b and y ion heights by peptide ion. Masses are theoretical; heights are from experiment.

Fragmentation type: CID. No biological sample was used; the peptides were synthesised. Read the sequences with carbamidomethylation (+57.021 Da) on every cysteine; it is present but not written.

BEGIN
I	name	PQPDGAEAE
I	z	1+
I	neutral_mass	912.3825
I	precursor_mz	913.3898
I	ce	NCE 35
|| 质荷比 || 相对强度 || 归属 ||
|| 438.198 || 80 || b4+ ||
|| 495.220 || 10 || b5+ ||
|| 566.257 || 60 || b6+ ||
|| 688.278 || 1000 || y7+ ||
|| 695.299 || 140 || b7+ ||
|| 766.337 || 170 || b8+ ||
|| 816.337 || 10 || y8+ ||
END

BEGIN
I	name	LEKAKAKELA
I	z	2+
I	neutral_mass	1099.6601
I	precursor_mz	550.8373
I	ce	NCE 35
|| 质荷比 || 相对强度 || 归属 ||
|| 203.139 || 30 || y2+ ||
|| 243.134 || 70 || b2+ ||
|| 332.182 || 20 || y3+ ||
|| 371.229 || 50 || b3+ ||
|| 385.250 || 150 || b7++ ||
|| 429.774 || 700 || y8++ ||
|| 442.266 || 140 || b4+ ||
|| 449.771 || 100 || b8++ ||
|| 460.277 || 60 || y4+ ||
|| 494.295 || 160 || y9++ ||
|| 506.314 || 1000 || b9++ ||
|| 531.314 || 140 || y5+ ||
|| 570.361 || 100 || b5+ ||
|| 641.398 || 140 || b6+ ||
|| 659.409 || 160 || y6+ ||
|| 730.446 || 300 || y7+ ||
|| 769.493 || 210 || b7+ ||
|| 858.541 || 190 || y8+ ||
|| 898.536 || 100 || b8+ ||
END

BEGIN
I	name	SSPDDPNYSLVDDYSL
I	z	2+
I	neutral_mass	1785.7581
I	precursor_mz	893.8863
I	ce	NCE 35
|| 质荷比 || 相对强度 || 归属 ||
|| 382.197 || 50 || y3+ ||
|| 497.224 || 150 || y4+ ||
|| 502.178 || 180 || b5+ ||
|| 599.231 || 50 || b6+ ||
|| 612.251 || 70 || y5+ ||
|| 711.320 || 140 || y6+ ||
|| 713.274 || 100 || b7+ ||
|| 824.404 || 170 || y7+ ||
|| 876.337 || 1000 || b8+ ||
|| 911.436 || 370 || y8+ ||
|| 963.369 || 90 || b9+ ||
|| 1074.499 || 140 || y9+ ||
|| 1076.453 || 90 || b10+ ||
|| 1175.521 || 430 || b11+ ||
|| 1285.595 || 240 || y11+ ||
|| 1290.548 || 80 || b12+ ||
|| 1400.622 || 20 || y12+ ||
|| 1405.575 || 50 || b13+ ||
|| 1568.639 || 70 || b14+ ||
END

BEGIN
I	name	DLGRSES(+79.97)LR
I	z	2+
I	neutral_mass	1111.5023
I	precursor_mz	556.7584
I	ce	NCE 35
|| 质荷比 || 相对强度 || 归属 ||
|| 175.119 || 60 || y1+ ||
|| 288.203 || 410 || y2+ ||
|| 442.241 || 110 || b4+ ||
|| 455.201 || 60 || y3+ ||
|| 499.245 || 1000 || y8++ ||
|| 529.273 || 20 || b5+ ||
|| 658.315 || 60 || b6+ ||
|| 671.276 || 20 || y5+ ||
|| 825.314 || 20 || b7+ ||
|| 884.399 || 10 || y7+ ||
|| 938.398 || 20 || b8+ ||
END

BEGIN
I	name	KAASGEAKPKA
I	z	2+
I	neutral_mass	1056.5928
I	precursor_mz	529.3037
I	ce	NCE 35
|| 质荷比 || 相对强度 || 归属 ||
|| 271.176 || 10 || b3+ ||
|| 272.640 || 20 || b6++ ||
|| 315.203 || 260 || y3+ ||
|| 358.208 || 50 || b4+ ||
|| 394.219 || 10 || y8++ ||
|| 429.738 || 100 || y9++ ||
|| 443.298 || 40 || y4+ ||
|| 465.256 || 170 || y10++ ||
|| 484.780 || 1000 || b10++ ||
|| 514.335 || 390 || y5+ ||
|| 544.273 || 80 || b6+ ||
|| 615.310 || 50 || b7+ ||
|| 643.377 || 40 || y6+ ||
|| 700.399 || 100 || y7+ ||
|| 743.405 || 400 || b8+ ||
|| 787.431 || 150 || y8+ ||
|| 840.457 || 80 || b9+ ||
|| 858.468 || 180 || y9+ ||
|| 929.505 || 230 || y10+ ||
END

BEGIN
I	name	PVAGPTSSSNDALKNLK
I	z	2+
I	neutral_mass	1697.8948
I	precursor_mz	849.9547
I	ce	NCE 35
|| 质荷比 || 相对强度 || 归属 ||
|| 260.197 || 10 || y2+ ||
|| 268.166 || 30 || b3+ ||
|| 325.187 || 40 || b4+ ||
|| 374.240 || 110 || y3+ ||
|| 502.335 || 90 || y4+ ||
|| 523.287 || 30 || b6+ ||
|| 588.815 || 20 || y11++ ||
|| 610.320 || 30 || b7+ ||
|| 615.419 || 50 || y5+ ||
|| 639.338 || 10 || y12++ ||
|| 686.456 || 240 || y6+ ||
|| 687.865 || 170 || y13++ ||
|| 716.376 || 400 || y14++ ||
|| 720.360 || 70 || b15++ ||
|| 751.894 || 1000 || y15++ ||
|| 776.902 || 120 || b16++ ||
|| 784.384 || 30 || b9+ ||
|| 801.483 || 170 || y7+ ||
|| 898.427 || 30 || b10+ ||
|| 915.526 || 60 || y8+ ||
|| 1002.558 || 110 || y9+ ||
|| 1013.453 || 170 || b11+ ||
|| 1084.491 || 40 || b12+ ||
|| 1089.590 || 180 || y10+ ||
|| 1176.622 || 130 || y11+ ||
|| 1197.575 || 110 || b13+ ||
|| 1277.670 || 30 || y12+ ||
|| 1325.670 || 80 || b14+ ||
|| 1374.722 || 190 || y13+ ||
|| 1431.744 || 110 || y14+ ||
|| 1439.713 || 20 || b15+ ||
|| 1502.781 || 80 || y15+ ||
END

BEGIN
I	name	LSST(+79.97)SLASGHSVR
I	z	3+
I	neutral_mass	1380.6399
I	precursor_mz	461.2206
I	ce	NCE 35
|| 质荷比 || 相对强度 || 归属 ||
|| 175.119 || 55 || y1+ ||
|| 201.123 || 327 || b2+ ||
|| 249.643 || 55 || y4++ ||
|| 274.187 || 55 || y2+ ||
|| 278.154 || 55 || y5++ ||
|| 288.155 || 55 || b3+ ||
|| 321.670 || 200 || y6++ ||
|| 357.188 || 418 || y7++ ||
|| 361.219 || 146 || y3+ ||
|| 469.169 || 18 || b4+ ||
|| 498.278 || 382 || y4+ ||
|| 511.221 || 55 || b10++ ||
|| 547.753 || 127 || y10++ ||
|| 554.737 || 73 || b11++ ||
|| 555.300 || 109 || y5+ ||
|| 556.201 || 73 || b5+ ||
|| 591.269 || 1000 || y11++ ||
|| 604.271 || 36 || b12++ ||
|| 634.785 || 946 || y12++ ||
|| 642.332 || 164 || y6+ ||
|| 669.286 || 18 || b6+ ||
|| 713.369 || 146 || y7+ ||
|| 740.323 || 18 || b7+ ||
|| 826.453 || 18 || y8+ ||
END